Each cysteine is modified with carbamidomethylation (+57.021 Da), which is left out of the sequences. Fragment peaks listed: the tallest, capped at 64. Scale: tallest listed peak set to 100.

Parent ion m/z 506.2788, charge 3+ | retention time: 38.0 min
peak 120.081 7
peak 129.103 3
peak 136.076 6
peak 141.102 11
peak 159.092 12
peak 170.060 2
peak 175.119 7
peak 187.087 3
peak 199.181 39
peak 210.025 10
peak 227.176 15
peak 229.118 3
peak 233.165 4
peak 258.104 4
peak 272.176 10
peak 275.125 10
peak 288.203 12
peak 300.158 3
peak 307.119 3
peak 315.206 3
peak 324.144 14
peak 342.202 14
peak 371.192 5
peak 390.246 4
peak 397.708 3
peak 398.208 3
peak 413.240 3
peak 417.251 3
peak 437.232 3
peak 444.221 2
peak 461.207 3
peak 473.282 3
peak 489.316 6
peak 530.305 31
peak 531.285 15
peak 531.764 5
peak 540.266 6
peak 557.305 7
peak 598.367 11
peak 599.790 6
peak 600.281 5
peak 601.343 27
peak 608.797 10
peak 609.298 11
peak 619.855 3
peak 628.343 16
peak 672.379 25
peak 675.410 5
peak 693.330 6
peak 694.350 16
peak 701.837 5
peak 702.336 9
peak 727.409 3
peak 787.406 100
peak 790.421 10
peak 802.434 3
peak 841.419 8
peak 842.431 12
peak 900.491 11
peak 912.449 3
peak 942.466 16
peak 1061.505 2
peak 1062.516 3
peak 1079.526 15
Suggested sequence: RAESLAVDWVSRK, probability 0.90
PTMs: none
Formula: C66H109N21O20
Bond coverage: 7 of 12
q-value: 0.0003
Precursor neutral mass: 1515.815 Da
Labelled peaks:
peak 120.081 7 unknown
peak 129.103 3 y1-H2O
peak 136.076 6 unknown
peak 141.102 11 unknown
peak 159.092 12 W immonium
peak 170.060 2 unknown
peak 175.119 7 unknown
peak 187.087 3 unknown
peak 199.181 39 unknown
peak 210.025 10 unknown
peak 227.176 15 unknown
peak 229.118 3 unknown
peak 233.165 4 unknown
peak 258.104 4 unknown
peak 272.176 10 unknown
peak 275.125 10 unknown
peak 288.203 12 unknown
peak 300.158 3 unknown
peak 307.119 3 unknown
peak 315.206 3 unknown
peak 324.144 14 unknown
peak 342.202 14 unknown
peak 371.192 5 unknown
peak 390.246 4 y3
peak 397.708 3 unknown
peak 398.208 3 unknown
peak 413.240 3 unknown
peak 417.251 3 unknown
peak 437.232 3 unknown
peak 444.221 2 b4
peak 461.207 3 unknown
peak 473.282 3 unknown
peak 489.316 6 y4
peak 530.305 31 unknown
peak 531.285 15 unknown
peak 531.764 5 unknown
peak 540.266 6 unknown
peak 557.305 7 b5
peak 598.367 11 unknown
peak 599.790 6 unknown
peak 600.281 5 unknown
peak 601.343 27 unknown
peak 608.797 10 unknown
peak 609.298 11 unknown
peak 619.855 3 unknown
peak 628.343 16 b6
peak 672.379 25 unknown
peak 675.410 5 unknown
peak 693.330 6 unknown
peak 694.350 16 unknown
peak 701.837 5 unknown
peak 702.336 9 unknown
peak 727.409 3 b7
peak 787.406 100 unknown
peak 790.421 10 y6
peak 802.434 3 unknown
peak 841.419 8 unknown
peak 842.431 12 b8
peak 900.491 11 unknown
peak 912.449 3 unknown
peak 942.466 16 unknown
peak 1061.505 2 unknown
peak 1062.516 3 unknown
peak 1079.526 15 unknown

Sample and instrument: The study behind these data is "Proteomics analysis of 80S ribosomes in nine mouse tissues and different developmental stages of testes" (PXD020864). The sample comes from Mus musculus. Conditions of this sample: material: kidney; time: adult; extract: 80S ribosome (monosome) proteins. Protease: trypsin. Tandem mass spectra were obtained on Orbitrap Fusion Lumos by means of HCD fragmentation.